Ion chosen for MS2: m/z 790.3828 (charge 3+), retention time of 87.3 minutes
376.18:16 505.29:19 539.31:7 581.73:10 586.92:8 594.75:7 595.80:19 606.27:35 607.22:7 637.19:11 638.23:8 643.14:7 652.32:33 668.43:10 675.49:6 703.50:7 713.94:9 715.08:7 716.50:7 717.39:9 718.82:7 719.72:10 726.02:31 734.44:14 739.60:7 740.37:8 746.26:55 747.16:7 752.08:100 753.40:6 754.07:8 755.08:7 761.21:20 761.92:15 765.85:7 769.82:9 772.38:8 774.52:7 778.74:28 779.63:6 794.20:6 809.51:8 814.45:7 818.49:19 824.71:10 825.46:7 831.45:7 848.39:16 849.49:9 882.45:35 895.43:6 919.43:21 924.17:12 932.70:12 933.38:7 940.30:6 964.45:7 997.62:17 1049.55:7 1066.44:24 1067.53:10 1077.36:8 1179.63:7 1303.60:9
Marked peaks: {"y1 +K(+229.16)": 376.18, "y2 +E": 505.29, "y3 +T": 606.27, "y4 +Q": 734.44, "y5 +N": 848.39, "y6 +A": 919.43, "y7 +F": 1066.44, "y8 +L": 1179.63, "y13^2+": 895.43, "y14^2+ +H": 964.45, "y16^3+ +DD": 719.72, "y17^3+ +P": 752.08, "b8": 940.30, "b9 +H": 1077.36, "b9^2+": 539.31, "b10^2+ +L": 595.80, "b11 +L": 1303.60, "b11^2+": 652.32, "b12^2+ +F": 726.02, "b13^2+ +A": 761.21, "b14^2+ +N": 818.49, "b15^2+ +Q": 882.45, "b16^2+ +T": 932.70, "b17^2+ +E": 997.62, "y5-NH3": 831.45, "y7-NH3": 1049.55, "y3 13C": 607.22, "y5 13C": 849.49, "y7 13C": 1067.53}
ID: DPDDHTVC(+57.02)HLLFANQTEK(+229.16) (confident, 99%)
Monoisotopic mass: 2368.1320 Da; Error: -2.3 ppm; Cleavages seen: 14 of 17; Protein: NADH-cytochrome b5 reductase 3 (CYB5R3, P00387); Position in protein: 197-214; Species: Homo sapiens; Observed mass: 2368.127 Da; Residues the ladder does not order: T6-C8

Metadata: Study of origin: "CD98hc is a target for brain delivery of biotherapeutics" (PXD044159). The sample was prepared from Homo sapiens. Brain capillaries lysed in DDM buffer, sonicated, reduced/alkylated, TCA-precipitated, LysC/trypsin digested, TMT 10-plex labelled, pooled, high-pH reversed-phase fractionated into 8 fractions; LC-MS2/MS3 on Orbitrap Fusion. Proteolytic enzyme: trypsin. Acquisition details: instrument Orbitrap Fusion, fragmentation CID. Fragment tolerance: 0.5 m/z.